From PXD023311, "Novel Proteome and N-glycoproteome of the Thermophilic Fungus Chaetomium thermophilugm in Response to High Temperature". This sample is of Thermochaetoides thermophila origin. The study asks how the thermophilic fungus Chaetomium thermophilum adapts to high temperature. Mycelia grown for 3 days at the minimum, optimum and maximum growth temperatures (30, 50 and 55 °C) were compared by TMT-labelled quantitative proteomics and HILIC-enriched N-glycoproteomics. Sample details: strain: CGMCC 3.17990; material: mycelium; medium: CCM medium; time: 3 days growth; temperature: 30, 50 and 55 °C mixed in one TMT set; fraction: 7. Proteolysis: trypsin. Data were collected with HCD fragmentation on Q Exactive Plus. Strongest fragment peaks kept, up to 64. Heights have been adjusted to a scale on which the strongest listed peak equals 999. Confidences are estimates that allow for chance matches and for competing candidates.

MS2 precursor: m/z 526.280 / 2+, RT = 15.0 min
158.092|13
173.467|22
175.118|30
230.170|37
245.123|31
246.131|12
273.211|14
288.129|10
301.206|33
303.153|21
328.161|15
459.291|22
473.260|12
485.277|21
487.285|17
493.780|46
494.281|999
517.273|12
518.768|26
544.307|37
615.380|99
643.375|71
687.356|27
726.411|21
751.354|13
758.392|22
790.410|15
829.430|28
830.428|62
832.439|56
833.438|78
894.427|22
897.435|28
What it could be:
1. (tmt)-AWGVM(ox)SR, probability 0.99
Mods: a TMT 6/10/11-plex tag on the N-terminus and oxidation on M5; Matched intensity: 76%; From protein: Putative guanine nucleotide-binding protein (CTHT_0047160, G0S9U0); Organism: Chaetomium thermophilum; Measured neutral mass: 1050.545 Da
Peaks accounted for: y1+ 175.118 | y6+ 751.354 | b1+ 301.206 | b2+ 487.285 | b3+ 544.307 | b4+ 643.375 | b5+ 790.410 | y1-NH3+ 158.092 | y2-NH3+ 245.123 | y6-CH4SO+ 687.356 | b5-CH4SO+ 726.411 | a1+ 273.211 | a2+ 459.291 | a4+ 615.380 | precursor-CH4SO++ 494.281 | precursor-H2O++ 517.273 | whole tag 230.170